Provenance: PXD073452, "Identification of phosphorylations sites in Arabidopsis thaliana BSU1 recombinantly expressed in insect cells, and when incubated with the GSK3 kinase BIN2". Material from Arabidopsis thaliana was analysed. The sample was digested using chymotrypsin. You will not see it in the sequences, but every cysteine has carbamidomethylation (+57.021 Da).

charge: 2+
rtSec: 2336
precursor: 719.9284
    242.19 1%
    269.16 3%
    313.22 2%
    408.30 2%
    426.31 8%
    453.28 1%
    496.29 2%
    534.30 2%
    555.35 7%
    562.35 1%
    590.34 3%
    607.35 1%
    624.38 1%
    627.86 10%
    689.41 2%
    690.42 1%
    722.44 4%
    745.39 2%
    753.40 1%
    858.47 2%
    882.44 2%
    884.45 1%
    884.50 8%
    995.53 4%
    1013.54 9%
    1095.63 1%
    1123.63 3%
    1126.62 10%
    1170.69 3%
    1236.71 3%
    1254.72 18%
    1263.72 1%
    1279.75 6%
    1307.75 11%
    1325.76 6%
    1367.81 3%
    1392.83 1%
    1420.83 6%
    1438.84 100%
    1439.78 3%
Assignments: 269.16 y2 +HL, 496.29 y4 +NI, 624.38 y5 +K, 884.50 y7 +YP, 1013.54 y8 +E, 1126.62 y9 +I, 1254.72 y10 +K, 627.86 y10++, 1367.81 y11 +L, 313.22 b3 +ALK, 426.31 b4 +I, 555.35 b5 +E, 1170.69 b10, 1307.75 b11 +H, 607.35 y5-NH3, 995.53 y8-H2O, 1236.71 y10-H2O, 408.30 b4-H2O, 1279.75 a11, 1438.84 precursor, 242.19 LK internal, 453.28 PKNI internal, 534.30 KIEY internal, 590.34 PKNIH internal
Peptide call: ALKIEYPKNIHL 0.99
Modified residues: none | Molecular formula: C68H111N17O17 | Precursor mass error: +5.5 ppm | Measured neutral mass: 1437.842 Da | Residues whose order the peaks leave open: Y6-P7, N9-I10